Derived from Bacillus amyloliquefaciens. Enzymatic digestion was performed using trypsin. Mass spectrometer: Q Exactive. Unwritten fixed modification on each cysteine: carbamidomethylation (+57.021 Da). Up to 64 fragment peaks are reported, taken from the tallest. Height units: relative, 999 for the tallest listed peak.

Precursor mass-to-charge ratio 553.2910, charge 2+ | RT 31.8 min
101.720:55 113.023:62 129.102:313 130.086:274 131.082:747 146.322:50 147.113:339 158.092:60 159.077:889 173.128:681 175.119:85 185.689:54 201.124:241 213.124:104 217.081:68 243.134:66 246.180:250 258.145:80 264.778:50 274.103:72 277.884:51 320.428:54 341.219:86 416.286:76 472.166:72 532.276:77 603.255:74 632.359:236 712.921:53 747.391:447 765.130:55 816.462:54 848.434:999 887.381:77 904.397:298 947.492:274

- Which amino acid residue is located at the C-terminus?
  K, that is, lysine.

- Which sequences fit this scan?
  {"SAVTDSEGIVK": "99%"}

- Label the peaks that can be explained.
  y1-H2O = 129.102; y1-NH3 = 130.086; a2 = 131.082; y1 = 147.113; b2 = 159.077; int. VT-CO = 173.128; int. VT = 201.124; int. TD = 217.081; y2 = 246.180; b3 = 258.145; int. SEG = 274.103; y4 = 416.286; y6 = 632.359; y7 = 747.391; y8 = 848.434; y9 = 947.492

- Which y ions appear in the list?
  y1, y2, y4, y6, y7, y8 and y9.

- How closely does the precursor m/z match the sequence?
  The computed m/z is 553.2904; the error is therefore +1.1 ppm.

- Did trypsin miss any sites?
  No missed cleavages.